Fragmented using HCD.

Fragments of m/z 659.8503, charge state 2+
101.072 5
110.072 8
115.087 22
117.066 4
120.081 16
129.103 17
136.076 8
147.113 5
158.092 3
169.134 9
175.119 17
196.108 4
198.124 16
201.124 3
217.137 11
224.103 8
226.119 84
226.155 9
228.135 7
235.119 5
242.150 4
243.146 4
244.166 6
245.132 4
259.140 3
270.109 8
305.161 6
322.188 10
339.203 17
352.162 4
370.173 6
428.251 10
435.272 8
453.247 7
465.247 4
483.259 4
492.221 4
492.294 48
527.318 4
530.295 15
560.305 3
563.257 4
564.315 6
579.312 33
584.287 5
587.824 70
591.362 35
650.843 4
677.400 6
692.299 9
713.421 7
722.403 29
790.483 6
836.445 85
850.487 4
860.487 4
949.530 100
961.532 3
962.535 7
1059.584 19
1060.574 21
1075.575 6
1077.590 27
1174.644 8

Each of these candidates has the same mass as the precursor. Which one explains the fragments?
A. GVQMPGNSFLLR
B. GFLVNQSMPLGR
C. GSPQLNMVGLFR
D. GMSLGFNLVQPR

(C)
Matching the b and y ions to the spectrum gives 1 for A, 1 for B, 13 for C and 1 for D.

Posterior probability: 99%
Fragment ions: 101.072 (Imm-Q); 117.066 (a2); 120.081 (Imm-F); 158.092 (y1-NH3); 175.119 (y1); 198.124 (int PQ-CO); 224.103 (b3-H2O); 226.119 (int PQ); 228.135 (int LN); 242.150 (int QL); 305.161 (y2-NH3); 322.188 (y2); 339.203 (int PQL); 352.162 (b4-H2O); 370.173 (b4); 435.272 (y3); 453.247 (int PQLN); 465.247 (b5-H2O); 483.259 (b5); 492.294 (y4); 579.312 (y10-NH3++); 584.287 (int PQLNM); 587.824 (y10++); 591.362 (y5); 650.843 (precursor-H2O++); 722.403 (y6); 836.445 (y7); 949.530 (y8); 1077.590 (y9); 1174.644 (y10)